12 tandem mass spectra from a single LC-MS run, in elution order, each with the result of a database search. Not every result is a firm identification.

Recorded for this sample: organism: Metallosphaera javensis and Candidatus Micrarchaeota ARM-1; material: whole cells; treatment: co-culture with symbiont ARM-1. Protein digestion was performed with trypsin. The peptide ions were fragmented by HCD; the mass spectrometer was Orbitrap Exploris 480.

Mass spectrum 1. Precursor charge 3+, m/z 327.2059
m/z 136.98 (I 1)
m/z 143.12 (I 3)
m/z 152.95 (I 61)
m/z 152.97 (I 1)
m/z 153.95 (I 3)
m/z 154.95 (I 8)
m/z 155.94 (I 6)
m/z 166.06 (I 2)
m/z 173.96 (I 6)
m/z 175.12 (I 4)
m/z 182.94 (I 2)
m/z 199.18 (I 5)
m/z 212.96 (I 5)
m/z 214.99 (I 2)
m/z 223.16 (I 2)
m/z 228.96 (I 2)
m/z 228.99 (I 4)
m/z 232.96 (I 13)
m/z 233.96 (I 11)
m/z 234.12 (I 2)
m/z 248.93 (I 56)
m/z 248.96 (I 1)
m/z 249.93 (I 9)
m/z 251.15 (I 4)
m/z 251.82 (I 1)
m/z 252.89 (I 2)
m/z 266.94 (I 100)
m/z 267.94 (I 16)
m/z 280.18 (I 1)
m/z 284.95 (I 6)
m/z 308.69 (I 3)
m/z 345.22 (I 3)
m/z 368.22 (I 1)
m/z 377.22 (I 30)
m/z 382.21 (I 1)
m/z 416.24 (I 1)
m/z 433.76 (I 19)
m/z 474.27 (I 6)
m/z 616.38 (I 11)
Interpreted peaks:
ion	m/z
y1	175.12
y3	345.22
y4	474.27
y5	616.38
y5^2	308.69
y6^2	377.22
y6^3	251.82
y7^2	433.76
y6-18^2	368.22
a2	199.18
Proposed sequence: ILHK(me)EGIR (90%)

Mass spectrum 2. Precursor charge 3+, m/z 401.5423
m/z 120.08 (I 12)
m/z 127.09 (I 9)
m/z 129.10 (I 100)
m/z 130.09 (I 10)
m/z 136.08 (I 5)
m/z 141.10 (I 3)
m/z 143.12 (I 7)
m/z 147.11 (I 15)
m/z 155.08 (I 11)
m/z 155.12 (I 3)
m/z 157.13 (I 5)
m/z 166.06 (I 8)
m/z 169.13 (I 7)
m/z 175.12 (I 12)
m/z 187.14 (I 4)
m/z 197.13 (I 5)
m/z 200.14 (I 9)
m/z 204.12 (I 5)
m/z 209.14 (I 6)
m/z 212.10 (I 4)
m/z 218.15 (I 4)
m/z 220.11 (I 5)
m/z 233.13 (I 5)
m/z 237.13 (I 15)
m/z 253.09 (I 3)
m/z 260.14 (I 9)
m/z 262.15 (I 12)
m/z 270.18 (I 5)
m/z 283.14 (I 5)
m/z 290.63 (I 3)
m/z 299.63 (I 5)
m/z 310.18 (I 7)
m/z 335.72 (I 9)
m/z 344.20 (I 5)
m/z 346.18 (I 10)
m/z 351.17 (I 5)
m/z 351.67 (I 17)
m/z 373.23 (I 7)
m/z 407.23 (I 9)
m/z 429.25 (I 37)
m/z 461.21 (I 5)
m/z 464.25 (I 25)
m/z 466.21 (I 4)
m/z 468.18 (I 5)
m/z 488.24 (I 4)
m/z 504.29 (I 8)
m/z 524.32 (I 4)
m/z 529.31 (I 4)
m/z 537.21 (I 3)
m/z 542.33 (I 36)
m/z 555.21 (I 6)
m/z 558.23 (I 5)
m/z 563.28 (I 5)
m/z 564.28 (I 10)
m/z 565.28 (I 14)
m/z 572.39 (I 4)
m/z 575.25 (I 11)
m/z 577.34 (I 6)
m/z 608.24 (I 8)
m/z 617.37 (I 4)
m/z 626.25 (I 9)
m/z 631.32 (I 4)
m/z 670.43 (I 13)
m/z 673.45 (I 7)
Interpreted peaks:
ion	m/z
y1	147.11
y2	310.18
y3	407.23
y3^2	204.12
y4	464.25
y5	577.34
b4	468.18
b5	555.21
b6	626.25
y1-18	129.10
y1-17	130.09
b5-18	537.21
b6-18	608.24
imm. Y	136.08
Proposed sequence: SQHN(deam)SALGPYK (70%); else SQ(deam)HNSALGPYK (15%)

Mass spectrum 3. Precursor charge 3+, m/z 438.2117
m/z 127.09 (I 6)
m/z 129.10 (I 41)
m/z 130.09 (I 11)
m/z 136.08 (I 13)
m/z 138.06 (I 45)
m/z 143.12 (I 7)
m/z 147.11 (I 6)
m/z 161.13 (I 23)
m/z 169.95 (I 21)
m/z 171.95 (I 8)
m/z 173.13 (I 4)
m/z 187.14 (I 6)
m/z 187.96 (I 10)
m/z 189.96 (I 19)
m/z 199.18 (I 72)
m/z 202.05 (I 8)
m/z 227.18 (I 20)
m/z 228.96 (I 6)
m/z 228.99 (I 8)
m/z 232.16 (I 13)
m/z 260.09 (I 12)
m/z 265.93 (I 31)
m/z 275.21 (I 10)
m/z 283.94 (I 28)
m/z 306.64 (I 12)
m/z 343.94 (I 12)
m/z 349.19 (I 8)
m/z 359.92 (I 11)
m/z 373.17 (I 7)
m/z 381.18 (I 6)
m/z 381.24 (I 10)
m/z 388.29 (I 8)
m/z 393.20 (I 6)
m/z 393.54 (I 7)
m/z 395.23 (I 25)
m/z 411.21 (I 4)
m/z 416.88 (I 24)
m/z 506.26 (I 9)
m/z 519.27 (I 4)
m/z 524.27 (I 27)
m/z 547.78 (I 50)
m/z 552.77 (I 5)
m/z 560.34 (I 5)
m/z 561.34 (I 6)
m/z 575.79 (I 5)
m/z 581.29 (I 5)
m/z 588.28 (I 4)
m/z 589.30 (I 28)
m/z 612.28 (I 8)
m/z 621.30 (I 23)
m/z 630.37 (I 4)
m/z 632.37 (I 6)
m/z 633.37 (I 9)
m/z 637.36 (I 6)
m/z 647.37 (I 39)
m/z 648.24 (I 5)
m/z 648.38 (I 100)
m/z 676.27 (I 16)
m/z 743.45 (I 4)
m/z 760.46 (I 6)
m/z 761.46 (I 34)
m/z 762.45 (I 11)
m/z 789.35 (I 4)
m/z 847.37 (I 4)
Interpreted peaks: none made
Proposed sequence: unassigned

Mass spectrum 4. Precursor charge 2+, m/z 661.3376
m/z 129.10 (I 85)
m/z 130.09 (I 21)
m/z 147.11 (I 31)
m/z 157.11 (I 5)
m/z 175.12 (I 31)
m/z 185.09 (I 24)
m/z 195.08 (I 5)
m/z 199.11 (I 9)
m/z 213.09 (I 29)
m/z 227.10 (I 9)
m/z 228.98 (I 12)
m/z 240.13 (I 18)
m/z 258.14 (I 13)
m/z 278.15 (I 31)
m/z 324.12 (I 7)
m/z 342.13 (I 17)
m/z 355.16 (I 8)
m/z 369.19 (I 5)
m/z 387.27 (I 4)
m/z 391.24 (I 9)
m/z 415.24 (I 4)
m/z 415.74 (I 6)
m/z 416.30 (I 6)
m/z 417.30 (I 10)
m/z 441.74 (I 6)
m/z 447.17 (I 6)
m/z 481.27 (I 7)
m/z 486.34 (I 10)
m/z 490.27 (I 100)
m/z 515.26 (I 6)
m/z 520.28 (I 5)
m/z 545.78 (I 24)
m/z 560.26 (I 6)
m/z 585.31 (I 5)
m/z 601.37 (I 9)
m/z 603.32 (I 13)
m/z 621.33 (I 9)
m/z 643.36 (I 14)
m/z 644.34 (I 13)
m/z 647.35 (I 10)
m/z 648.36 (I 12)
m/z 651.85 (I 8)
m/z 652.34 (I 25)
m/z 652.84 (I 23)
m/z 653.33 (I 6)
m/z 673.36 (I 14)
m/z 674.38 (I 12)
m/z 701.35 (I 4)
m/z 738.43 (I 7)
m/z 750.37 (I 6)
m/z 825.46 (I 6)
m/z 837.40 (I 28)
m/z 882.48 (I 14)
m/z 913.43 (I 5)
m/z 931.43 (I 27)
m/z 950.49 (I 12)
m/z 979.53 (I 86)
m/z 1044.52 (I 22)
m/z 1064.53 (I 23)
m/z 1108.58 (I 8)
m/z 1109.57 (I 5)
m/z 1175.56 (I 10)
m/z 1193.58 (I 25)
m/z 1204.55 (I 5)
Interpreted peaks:
ion	m/z
y1	175.12
y3	387.27
y4	486.34
y5	601.37
y6	738.43
y7	825.46
y8	882.48
y8^2	441.74
y9	979.53
y9^2	490.27
y10	1108.58
y11^2	603.32
b2	213.09
b3	342.13
y1-18	157.11
y9-18^2	481.27
y10-18^2	545.78
b2-18	195.08
b3-18	324.12
a2	185.09
Proposed sequence: DPEPGSHDVVIR via the M+1 peak (90%)

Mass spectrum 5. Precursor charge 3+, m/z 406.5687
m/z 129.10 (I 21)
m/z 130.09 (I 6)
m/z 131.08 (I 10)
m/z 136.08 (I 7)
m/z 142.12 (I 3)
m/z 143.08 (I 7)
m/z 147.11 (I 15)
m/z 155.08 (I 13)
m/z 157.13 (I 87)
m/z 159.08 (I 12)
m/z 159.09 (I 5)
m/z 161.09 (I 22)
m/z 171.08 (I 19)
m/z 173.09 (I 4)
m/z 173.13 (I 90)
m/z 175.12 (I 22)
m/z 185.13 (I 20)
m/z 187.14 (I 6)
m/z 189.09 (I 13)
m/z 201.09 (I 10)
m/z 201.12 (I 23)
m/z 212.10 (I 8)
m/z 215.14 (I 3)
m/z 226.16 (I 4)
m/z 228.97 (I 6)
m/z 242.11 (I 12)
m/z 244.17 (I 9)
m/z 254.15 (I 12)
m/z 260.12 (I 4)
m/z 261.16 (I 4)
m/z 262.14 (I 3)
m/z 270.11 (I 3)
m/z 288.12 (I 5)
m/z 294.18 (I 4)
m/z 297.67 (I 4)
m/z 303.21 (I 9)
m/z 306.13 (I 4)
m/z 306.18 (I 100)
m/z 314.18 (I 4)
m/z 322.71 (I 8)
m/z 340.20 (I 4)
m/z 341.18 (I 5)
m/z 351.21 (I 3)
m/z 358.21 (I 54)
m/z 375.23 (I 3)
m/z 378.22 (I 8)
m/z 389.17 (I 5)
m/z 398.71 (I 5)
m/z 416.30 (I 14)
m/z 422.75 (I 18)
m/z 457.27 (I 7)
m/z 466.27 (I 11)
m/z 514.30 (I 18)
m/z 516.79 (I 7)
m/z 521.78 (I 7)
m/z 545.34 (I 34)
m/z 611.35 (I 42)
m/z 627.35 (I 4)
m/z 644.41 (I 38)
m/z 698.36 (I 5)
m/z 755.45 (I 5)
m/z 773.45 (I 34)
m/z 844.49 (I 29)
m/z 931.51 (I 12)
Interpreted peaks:
ion	m/z
y1	175.12
y2	303.21
y3	416.30
y4	545.34
y5	644.41
y5^2	322.71
y6	773.45
y7	844.49
y7^2	422.75
y8^2	466.27
y9^2	516.79
b2	185.13
y6-18	755.45
y6-18^2	378.22
a2	157.13
TSA-18 internal	242.11
TSA internal	260.12
SAE-18 internal	270.11
SAE internal	288.12
TSAE internal	389.17
Proposed sequence: ALTSAEVEIKR via the M+1 peak (99%)

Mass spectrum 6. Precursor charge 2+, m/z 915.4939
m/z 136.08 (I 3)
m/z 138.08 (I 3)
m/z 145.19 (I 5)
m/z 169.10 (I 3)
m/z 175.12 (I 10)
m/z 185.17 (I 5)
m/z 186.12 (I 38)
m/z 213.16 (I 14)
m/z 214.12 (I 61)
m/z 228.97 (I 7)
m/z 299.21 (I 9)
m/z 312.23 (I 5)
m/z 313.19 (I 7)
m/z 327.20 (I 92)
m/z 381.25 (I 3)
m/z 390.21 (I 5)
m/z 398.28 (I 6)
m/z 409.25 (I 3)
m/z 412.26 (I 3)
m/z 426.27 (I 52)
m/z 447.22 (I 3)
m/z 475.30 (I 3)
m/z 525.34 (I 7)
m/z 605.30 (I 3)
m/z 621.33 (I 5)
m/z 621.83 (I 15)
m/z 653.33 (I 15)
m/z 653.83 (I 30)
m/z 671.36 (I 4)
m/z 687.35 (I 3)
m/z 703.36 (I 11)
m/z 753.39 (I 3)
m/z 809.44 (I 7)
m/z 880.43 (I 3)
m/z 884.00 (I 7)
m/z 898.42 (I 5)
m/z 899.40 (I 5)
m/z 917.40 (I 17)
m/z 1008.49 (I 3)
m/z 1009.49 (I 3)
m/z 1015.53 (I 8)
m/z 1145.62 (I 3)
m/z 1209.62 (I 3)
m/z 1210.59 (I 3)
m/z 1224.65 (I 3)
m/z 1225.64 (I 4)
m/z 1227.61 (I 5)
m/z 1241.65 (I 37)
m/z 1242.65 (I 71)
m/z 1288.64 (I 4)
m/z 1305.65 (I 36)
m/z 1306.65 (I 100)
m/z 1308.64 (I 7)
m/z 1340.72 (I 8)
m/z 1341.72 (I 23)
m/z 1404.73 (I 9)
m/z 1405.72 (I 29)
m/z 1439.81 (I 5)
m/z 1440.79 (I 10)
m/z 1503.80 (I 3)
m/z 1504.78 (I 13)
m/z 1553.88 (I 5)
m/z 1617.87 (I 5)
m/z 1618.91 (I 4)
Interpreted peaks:
ion	m/z
y1	175.12
y4	475.30
y8	1008.49
y11	1305.65
y11^2	653.33
y12	1404.73
y13	1503.80
b2	214.12
b3	327.20
b4	426.27
b5	525.34
y11-64	1241.65
y11-64^2	621.33
y12-64	1340.72
b4-17	409.25
b11-17	1209.62
a2	186.12
a3	299.21
a4	398.28
VLV internal	312.23
y8+i	1009.49
Proposed sequence: NVLVVPSLEQM(ox)ESAK(me)R (35%)

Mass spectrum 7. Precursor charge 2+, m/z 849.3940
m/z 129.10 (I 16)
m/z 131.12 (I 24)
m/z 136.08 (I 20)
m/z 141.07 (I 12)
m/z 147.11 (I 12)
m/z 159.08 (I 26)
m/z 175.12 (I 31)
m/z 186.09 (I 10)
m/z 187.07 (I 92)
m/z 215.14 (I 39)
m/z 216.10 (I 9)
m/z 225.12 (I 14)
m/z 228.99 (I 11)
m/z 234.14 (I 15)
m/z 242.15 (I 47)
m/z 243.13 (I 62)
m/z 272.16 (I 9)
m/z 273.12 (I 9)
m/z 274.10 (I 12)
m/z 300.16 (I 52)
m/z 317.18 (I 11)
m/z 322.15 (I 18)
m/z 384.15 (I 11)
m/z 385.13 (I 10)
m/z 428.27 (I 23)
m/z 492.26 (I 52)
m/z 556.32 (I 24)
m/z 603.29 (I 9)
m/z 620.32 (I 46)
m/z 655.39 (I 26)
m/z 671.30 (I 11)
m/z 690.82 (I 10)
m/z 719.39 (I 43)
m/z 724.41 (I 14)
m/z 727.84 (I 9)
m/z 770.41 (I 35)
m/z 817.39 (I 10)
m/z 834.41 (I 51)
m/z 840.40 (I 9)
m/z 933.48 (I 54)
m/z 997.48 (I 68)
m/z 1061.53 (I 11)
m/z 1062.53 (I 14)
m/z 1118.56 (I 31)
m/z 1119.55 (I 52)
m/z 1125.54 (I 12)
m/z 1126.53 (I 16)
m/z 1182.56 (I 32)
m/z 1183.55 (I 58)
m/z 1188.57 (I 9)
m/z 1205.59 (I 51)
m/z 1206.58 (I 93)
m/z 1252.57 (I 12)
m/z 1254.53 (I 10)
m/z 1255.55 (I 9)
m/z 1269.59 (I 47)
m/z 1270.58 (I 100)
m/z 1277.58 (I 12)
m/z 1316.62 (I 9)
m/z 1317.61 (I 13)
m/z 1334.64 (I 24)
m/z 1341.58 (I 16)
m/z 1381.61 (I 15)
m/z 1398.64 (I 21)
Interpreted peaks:
ion	m/z
y1	175.12
y2	322.15
y4	492.26
y5	620.32
y6	719.39
y7	834.41
y8	997.48
y9	1126.53
y10	1183.55
y11	1270.58
y12	1398.64
b2	187.07
b3	300.16
y5-64	556.32
y5-17	603.29
y6-64	655.39
y7-64	770.41
y7-17	817.39
y8-64	933.48
y9-64	1062.53
y10-64	1119.55
y11-64	1206.58
y11-18	1252.57
y12-64	1334.64
y12-17	1381.61
y12-18^2	690.82
a2	159.08
a3	272.16
QG internal	186.09
EL-28 internal	215.14
QS internal	216.10
EL-18 internal	225.12
LQ internal	242.15
EL internal	243.13
QSG internal	273.12
SGQ(deam) internal	274.10
imm. Y	136.08
Proposed sequence: GELQSGQ(deam)YDVQGLM(ox)R (55%); else GELQ(deam)SGQYDVQGLM(ox)R (40%)
The site of the modification is ambiguous.

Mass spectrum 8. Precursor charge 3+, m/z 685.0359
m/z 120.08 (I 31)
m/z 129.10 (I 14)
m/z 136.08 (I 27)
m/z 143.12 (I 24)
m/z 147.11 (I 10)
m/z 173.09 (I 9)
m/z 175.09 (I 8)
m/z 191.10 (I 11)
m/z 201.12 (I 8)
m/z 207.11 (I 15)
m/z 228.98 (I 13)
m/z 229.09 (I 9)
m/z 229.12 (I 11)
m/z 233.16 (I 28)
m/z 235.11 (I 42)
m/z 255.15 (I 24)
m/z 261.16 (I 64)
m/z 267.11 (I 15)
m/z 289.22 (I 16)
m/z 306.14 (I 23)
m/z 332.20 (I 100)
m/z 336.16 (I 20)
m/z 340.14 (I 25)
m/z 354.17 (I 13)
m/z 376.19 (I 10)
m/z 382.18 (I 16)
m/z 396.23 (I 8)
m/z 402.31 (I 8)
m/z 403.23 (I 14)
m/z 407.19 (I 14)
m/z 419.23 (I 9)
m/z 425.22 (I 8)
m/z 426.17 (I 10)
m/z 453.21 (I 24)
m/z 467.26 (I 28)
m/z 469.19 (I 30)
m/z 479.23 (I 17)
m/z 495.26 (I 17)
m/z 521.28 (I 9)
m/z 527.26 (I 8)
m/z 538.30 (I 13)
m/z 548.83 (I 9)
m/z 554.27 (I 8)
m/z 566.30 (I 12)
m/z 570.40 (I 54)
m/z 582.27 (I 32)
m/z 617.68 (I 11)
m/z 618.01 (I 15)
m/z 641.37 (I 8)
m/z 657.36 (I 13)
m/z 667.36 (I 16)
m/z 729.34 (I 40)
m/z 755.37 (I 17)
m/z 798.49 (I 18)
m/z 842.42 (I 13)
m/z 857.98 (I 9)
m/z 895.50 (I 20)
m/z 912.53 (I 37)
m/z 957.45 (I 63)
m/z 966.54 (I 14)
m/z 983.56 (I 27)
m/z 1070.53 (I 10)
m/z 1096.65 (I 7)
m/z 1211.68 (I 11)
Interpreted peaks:
ion	m/z
y1	147.11
y2	289.22
y3	402.31
y5	570.40
y7	798.49
y8	912.53
y9	983.56
y10	1096.65
y10^2	548.83
y11	1211.68
y16^3	617.68
b3	340.14
b4	469.19
b5	582.27
b6	729.34
b7	842.42
b8	957.45
b8^2	479.23
b9	1070.53
y1-18	129.10
y8-17	895.50
y9-17	966.54
a2	175.09
a5	554.27
FID internal	376.19
NPAL internal	396.23
HEIF internal	527.26
imm. F	120.08
y16^3+i	618.01
Proposed sequence: MAHEIFIDLANNNPALK(me)K (90%)

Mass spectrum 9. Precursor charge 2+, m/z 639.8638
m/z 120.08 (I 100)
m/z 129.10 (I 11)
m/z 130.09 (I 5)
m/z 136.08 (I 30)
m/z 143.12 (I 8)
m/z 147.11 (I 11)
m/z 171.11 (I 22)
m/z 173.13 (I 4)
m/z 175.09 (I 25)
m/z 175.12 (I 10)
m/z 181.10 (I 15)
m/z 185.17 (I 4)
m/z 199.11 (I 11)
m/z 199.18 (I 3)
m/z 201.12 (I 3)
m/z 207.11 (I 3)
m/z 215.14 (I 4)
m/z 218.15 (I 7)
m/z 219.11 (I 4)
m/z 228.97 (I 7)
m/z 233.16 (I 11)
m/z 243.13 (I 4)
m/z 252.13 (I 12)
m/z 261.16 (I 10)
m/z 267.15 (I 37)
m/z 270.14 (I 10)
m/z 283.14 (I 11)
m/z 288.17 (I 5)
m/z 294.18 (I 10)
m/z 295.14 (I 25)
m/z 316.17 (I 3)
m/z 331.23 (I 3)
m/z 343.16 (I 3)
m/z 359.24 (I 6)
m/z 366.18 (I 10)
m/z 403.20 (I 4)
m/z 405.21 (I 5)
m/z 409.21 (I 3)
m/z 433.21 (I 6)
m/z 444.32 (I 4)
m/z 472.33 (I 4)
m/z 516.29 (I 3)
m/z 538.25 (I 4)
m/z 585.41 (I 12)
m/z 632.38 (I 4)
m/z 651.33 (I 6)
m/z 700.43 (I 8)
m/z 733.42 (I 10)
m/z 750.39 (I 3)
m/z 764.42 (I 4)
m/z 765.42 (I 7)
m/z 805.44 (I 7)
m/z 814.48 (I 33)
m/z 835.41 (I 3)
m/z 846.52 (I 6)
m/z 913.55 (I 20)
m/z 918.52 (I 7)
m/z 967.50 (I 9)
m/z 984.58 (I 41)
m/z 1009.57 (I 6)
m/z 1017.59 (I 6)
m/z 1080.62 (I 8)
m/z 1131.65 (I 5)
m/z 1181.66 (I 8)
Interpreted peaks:
ion	m/z
y3	359.24
y4	472.33
y5	585.41
y6	700.43
y7	814.48
y8	913.55
y9	984.58
y10	1131.65
b2	295.14
b3	366.18
a2	267.15
AV-28 internal	143.12
AV internal	171.11
FA internal	219.11
NDL internal	343.16
imm. F	120.08
Proposed sequence: FFAVNDLIAVR(me) (45%)

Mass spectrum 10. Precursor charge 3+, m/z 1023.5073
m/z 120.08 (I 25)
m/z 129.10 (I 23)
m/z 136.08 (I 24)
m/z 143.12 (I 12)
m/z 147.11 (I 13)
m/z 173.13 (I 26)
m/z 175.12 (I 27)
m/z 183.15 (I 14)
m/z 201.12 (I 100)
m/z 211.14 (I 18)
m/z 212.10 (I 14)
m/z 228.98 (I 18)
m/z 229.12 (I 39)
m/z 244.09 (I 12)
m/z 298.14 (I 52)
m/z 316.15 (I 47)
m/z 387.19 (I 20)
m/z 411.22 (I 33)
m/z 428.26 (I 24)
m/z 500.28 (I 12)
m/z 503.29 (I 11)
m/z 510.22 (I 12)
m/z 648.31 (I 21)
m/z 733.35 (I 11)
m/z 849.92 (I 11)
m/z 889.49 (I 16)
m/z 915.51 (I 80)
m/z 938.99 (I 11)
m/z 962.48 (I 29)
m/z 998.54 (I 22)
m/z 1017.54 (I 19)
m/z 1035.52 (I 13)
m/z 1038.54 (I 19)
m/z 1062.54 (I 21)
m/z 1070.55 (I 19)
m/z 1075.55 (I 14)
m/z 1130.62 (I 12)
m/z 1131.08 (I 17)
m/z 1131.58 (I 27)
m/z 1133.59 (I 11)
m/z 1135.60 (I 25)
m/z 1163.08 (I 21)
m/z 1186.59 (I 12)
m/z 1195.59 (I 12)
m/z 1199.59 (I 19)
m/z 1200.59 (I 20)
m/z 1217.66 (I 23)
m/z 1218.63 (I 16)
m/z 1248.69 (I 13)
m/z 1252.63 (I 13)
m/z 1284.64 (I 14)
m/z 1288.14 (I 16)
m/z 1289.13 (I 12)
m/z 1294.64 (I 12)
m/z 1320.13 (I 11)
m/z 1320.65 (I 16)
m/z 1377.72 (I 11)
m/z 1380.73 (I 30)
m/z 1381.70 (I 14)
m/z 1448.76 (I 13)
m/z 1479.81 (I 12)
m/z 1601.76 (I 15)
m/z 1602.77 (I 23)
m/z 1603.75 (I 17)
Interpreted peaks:
ion	m/z
y1	175.12
y4	503.29
y8	915.51
y9	1062.54
y10	1199.59
y14^2	849.92
y18^2	1070.55
y20^2	1163.08
y22^2	1284.64
y23^2	1320.13
b2	229.12
b3	316.15
y9-64	998.54
y10-64	1135.60
y11-64	1248.69
y12-64	1377.72
y13-64	1448.76
y16-17^2	962.48
y18-64^2	1038.54
y20-64^2	1131.08
y23-64^2	1288.14
b3-18	298.14
b4-18	411.22
a2	201.12
SLAD internal	387.19
y20-64^2+i	1131.58
y10+i	1200.59
Proposed sequence: DISLADQGQAQLEWAELHM(ox)PALMSIQR via the M+1 peak (90%)

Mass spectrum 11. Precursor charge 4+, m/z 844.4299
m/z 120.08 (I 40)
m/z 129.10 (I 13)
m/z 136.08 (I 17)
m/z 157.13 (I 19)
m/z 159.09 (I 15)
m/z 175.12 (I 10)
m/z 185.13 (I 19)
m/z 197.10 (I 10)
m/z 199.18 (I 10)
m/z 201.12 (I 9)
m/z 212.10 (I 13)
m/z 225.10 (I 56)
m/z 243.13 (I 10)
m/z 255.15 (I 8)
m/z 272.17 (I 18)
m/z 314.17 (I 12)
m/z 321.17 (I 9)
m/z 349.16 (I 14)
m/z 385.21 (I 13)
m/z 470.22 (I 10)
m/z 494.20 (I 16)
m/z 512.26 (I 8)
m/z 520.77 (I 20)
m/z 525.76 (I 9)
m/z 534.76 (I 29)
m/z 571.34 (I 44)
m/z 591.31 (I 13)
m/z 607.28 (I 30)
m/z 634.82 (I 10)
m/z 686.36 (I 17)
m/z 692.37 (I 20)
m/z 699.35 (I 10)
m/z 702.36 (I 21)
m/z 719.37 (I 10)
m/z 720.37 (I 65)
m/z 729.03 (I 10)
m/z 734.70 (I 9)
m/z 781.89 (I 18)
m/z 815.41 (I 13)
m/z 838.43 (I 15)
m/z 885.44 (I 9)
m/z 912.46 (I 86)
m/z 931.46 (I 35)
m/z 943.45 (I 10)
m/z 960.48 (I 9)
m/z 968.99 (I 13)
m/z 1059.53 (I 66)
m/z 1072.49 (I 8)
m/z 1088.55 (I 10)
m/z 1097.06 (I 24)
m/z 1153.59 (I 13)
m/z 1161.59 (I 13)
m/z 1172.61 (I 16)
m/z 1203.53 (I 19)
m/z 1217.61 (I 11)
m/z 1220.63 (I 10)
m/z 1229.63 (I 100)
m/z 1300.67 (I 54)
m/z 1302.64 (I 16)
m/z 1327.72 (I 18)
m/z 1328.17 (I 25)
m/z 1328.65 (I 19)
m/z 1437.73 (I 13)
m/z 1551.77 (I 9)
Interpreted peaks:
ion	m/z
y1	175.12
y2	272.17
y4	571.34
y5	686.36
y6	815.41
y7	912.46
y8	1059.53
y9	1172.61
y10	1229.63
y11	1300.67
y12	1437.73
y12^2	719.37
y13	1551.77
y18^2	1097.06
y19^2	1153.59
y22^3	885.44
b2	225.10
b5	494.20
b6	607.28
b7	720.37
b9	931.46
b10^2	534.76
b11^2	591.31
b12^2	634.82
b14^2	781.89
b15^2	838.43
b17^2	968.99
b20^3	734.70
y2-17	255.15
y18-17^2	1088.55
b7-18	702.36
b10-18^2	525.76
b13-18^2	699.35
b17-17^2	960.48
a2	197.10
LS internal	201.12
PN internal	212.10
PNH internal	349.16
imm. F	120.08
imm. W	159.09
Proposed sequence: HSGPDLIPNHLSFFIFNHAGIFPEN(deam)LWPR via the M+1 peak (90%)

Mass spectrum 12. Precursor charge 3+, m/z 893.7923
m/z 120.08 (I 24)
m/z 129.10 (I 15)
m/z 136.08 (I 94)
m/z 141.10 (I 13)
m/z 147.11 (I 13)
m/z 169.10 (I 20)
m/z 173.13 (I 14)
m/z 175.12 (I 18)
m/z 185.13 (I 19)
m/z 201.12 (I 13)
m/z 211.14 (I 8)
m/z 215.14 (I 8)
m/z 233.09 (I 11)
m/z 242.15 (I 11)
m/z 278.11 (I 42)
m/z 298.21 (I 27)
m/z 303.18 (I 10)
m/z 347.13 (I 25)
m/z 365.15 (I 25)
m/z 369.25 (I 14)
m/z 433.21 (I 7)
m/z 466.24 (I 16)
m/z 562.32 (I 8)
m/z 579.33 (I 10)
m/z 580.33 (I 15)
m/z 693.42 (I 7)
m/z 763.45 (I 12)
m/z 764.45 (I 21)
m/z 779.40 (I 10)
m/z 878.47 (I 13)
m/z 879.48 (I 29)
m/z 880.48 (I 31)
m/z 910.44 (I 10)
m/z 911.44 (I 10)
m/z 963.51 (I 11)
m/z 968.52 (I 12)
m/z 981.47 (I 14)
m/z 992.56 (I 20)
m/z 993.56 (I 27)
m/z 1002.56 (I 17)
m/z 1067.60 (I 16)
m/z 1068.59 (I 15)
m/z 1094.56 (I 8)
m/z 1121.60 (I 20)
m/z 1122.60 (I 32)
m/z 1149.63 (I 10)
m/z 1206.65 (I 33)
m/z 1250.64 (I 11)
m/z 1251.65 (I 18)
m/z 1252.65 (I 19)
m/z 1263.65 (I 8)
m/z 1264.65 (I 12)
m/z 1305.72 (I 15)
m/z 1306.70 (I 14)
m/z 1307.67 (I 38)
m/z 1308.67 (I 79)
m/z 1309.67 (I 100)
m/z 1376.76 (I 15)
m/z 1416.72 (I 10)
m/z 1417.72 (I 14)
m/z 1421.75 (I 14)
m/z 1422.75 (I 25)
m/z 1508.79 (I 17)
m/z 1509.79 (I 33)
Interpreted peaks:
ion	m/z
y1	147.11
y7	779.40
y8	910.44
y9	981.47
y10	1094.56
b2	215.14
b9	968.52
b10	1067.60
b13	1416.72
y1-18	129.10
imm. F	120.08
imm. Y	136.08
y8+i	911.44
b13+i	1417.72
Proposed sequence: LTLFGEHAVVYGEPAIAMAISETMK via the M+1 peak (90%)